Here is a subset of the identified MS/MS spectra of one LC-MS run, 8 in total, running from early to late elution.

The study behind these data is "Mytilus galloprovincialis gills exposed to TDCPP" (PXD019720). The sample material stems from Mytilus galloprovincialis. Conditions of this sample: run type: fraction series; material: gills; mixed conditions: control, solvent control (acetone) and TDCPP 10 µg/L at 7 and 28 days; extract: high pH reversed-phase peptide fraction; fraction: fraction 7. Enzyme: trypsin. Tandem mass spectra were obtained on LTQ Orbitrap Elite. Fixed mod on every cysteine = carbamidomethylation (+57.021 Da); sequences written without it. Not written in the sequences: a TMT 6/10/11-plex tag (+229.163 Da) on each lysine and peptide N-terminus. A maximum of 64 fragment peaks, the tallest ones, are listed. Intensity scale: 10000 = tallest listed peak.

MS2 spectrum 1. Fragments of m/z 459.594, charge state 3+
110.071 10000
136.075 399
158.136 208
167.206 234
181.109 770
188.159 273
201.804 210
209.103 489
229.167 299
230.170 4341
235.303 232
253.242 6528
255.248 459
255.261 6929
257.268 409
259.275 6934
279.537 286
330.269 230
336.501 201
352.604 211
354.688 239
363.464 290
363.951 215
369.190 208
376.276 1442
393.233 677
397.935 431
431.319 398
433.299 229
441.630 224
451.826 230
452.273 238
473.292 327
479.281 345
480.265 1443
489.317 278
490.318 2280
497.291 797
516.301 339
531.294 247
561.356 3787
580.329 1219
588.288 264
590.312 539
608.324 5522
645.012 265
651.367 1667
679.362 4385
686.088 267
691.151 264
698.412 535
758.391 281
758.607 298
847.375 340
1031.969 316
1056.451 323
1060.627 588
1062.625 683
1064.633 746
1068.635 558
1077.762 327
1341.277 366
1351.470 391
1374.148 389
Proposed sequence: YSQAHANK
Reliability: very high
Molecular formula: C55[13C]8H99N15[15N]2O17
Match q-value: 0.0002
Fragment assignments:
376.276,y1
490.318,y2
561.356,y3
698.412,y4
393.233,b1
480.265,b2
608.324,b3
679.362,b4
473.292,y2-17
590.312,b3-18
452.273,a2
580.329,a3
651.367,a4
181.109,int AH-28
209.103,int AH
110.071,imm(H)
136.075,imm(Y)
230.170,intact tag

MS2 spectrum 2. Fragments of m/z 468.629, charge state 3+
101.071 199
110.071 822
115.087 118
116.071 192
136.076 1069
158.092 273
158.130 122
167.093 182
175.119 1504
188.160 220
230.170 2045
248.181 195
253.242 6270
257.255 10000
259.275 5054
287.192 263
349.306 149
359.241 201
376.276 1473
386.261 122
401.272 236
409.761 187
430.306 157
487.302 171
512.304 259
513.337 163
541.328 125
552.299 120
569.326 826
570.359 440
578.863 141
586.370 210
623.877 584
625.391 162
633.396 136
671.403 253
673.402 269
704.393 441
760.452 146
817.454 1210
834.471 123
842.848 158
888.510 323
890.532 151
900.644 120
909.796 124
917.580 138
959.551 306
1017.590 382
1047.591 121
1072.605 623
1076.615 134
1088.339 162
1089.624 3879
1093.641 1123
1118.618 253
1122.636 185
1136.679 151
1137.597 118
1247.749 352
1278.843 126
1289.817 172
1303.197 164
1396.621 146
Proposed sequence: KGSSVQAIR
Reliability: high
Molecular formula: C55[13C]8H112N16[15N]2O17
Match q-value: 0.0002
Fragment assignments:
175.119,y1
359.241,y3
487.302,y4
586.370,y5
673.402,y6
817.454,y8
409.761,b4^2
917.580,b5
158.092,y1-17
101.071,imm(Q)
230.170,intact tag

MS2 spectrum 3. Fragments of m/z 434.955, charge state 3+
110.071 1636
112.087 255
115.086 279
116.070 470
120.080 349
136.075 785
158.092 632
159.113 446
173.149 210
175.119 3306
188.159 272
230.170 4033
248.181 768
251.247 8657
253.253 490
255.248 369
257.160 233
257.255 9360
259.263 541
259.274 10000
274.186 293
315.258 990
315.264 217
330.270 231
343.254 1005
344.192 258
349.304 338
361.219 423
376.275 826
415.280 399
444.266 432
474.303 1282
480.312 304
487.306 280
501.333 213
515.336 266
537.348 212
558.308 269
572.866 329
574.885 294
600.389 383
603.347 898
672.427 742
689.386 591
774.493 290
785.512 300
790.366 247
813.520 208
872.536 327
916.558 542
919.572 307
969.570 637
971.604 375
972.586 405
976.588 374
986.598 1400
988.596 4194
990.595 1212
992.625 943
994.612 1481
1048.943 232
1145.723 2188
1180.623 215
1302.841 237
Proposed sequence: IKEISVR
Reliability: high
Molecular formula: C53[13C]8H109N13[15N]2O15
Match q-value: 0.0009
Fragment assignments:
175.119,y1
274.186,y2
361.219,y3
474.303,y4
603.347,y5
343.254,b1
415.280,b3^2
515.336,b5^2
158.092,y1-17
257.160,y2-17
344.192,y3-17
315.258,a1
1302.841,parent
112.087,imm(R-17)
230.170,intact tag

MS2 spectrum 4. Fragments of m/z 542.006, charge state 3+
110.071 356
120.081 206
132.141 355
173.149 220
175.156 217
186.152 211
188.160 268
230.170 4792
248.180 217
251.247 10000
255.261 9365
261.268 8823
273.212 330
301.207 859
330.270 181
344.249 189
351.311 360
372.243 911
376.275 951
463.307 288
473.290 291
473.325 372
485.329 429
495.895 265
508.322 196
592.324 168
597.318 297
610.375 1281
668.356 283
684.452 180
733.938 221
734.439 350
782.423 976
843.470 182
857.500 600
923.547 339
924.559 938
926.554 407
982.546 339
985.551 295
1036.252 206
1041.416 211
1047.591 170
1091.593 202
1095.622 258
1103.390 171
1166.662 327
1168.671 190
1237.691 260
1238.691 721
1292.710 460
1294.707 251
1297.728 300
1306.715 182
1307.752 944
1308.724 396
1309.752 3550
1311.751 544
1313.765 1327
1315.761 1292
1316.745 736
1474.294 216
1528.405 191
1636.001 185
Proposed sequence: AALKGDSFK
Reliability: high
Molecular formula: C66[13C]12H129N14[15N]3O19
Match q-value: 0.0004
Fragment assignments:
376.275,y1
610.375,y3
782.423,y5
301.207,b1
372.243,b2
485.329,b3
273.212,a1
344.249,a2
120.081,imm(F)
230.170,intact tag

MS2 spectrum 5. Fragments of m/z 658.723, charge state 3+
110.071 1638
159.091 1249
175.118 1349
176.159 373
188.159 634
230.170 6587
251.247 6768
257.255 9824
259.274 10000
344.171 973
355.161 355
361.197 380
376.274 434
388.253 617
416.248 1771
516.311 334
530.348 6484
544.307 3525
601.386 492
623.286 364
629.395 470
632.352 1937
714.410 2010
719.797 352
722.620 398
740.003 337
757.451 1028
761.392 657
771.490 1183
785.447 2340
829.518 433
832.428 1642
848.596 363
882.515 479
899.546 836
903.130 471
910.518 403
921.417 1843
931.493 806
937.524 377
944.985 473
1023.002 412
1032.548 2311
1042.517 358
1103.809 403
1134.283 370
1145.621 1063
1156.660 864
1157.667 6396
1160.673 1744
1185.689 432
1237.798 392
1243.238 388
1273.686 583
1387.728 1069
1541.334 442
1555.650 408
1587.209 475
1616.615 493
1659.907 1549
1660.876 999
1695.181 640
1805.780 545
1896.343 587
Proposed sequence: KNQLTVAEATVWR
Reliability: very high
Molecular formula: C83[13C]8H150N22[15N]2O24
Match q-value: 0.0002
Fragment assignments:
175.118,y1
361.197,y2
632.352,y5
761.392,y6
832.428,y7
931.493,y8
1032.548,y9
1145.621,y10
1273.686,y11
1387.728,y12
344.171,y2-17
159.091,imm(W)
230.170,intact tag

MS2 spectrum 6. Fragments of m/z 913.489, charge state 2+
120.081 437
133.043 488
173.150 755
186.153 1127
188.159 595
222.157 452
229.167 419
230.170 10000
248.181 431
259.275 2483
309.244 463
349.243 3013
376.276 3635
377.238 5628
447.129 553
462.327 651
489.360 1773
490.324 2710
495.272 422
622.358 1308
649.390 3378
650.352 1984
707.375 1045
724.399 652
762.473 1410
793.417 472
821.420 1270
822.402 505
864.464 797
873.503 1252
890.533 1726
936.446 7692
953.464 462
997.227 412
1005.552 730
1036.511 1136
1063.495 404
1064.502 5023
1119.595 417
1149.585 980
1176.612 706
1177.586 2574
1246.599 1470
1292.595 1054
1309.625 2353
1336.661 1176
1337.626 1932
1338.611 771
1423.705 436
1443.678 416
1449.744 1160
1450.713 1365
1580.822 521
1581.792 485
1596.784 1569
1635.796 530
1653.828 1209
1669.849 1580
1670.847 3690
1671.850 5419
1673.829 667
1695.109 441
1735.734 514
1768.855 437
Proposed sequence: FLCGNDQLCIK
Reliability: very high
Molecular formula: C74[13C]8H134N18[15N]2O22S2
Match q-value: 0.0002
Fragment assignments:
376.276,y1
489.360,y2
649.390,y3
762.473,y4
890.533,y5
1005.552,y6
1119.595,y7
1176.612,y8
1336.661,y9
1449.744,y10
377.238,b1
490.324,b2
650.352,b3
707.375,b4
821.420,b5
936.446,b6
1064.502,b7
1177.586,b8
1337.626,b9
1450.713,b10
873.503,y5-17
349.243,a1
462.327,a2
622.358,a3
793.417,a5
1036.511,a7
1149.585,a8
1309.625,a9
447.129,int CGND
120.081,imm(F)
133.043,imm(C(cam))
230.170,intact tag

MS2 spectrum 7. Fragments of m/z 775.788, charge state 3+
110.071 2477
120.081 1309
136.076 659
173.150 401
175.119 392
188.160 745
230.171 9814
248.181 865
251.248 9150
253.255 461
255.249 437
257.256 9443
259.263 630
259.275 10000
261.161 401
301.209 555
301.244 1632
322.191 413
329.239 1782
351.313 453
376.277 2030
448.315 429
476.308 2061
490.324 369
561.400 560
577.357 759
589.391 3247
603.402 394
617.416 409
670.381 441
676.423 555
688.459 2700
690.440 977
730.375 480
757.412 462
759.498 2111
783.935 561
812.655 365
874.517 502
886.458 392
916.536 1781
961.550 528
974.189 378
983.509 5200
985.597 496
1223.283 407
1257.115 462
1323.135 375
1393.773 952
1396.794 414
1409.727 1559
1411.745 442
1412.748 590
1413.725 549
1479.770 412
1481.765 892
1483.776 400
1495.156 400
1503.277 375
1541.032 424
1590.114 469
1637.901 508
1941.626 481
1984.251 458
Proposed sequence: VFLVAPEKPESYMK
Reliability: very high
Molecular formula: C101[13C]12H180N19[15N]3O27S
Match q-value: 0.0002
Fragment assignments:
376.277,y1
670.381,y3
757.412,y4
886.458,y5
983.509,y6
783.935,y9^2
1637.901,y10
329.239,b1
476.308,b2
589.391,b3
688.459,b4
759.498,b5
985.597,b7
301.244,a1
448.315,a2
561.400,a3
120.081,imm(F)
136.076,imm(Y)
230.171,intact tag

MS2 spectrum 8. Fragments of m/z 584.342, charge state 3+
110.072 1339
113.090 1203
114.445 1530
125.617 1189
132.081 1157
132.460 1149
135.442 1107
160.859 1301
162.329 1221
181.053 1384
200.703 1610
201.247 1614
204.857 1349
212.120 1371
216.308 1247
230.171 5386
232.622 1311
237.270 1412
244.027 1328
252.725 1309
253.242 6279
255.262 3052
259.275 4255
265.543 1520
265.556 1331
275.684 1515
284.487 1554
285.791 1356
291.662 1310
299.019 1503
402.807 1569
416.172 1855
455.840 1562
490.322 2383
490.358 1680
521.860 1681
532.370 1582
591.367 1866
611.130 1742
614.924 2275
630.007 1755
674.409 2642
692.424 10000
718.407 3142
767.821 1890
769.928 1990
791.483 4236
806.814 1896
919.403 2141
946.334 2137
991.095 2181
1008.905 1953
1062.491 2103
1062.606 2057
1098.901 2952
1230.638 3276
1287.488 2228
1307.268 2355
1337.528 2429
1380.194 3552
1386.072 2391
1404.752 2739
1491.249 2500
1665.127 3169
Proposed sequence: FLTTVLEGNGNK
Reliability: high
Molecular formula: C73[13C]8H133N17[15N]2O23
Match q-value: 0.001
Fragment assignments:
718.407,y5
490.322,b2
591.367,b3
692.424,b4
791.483,b5
674.409,b4-18
230.171,intact tag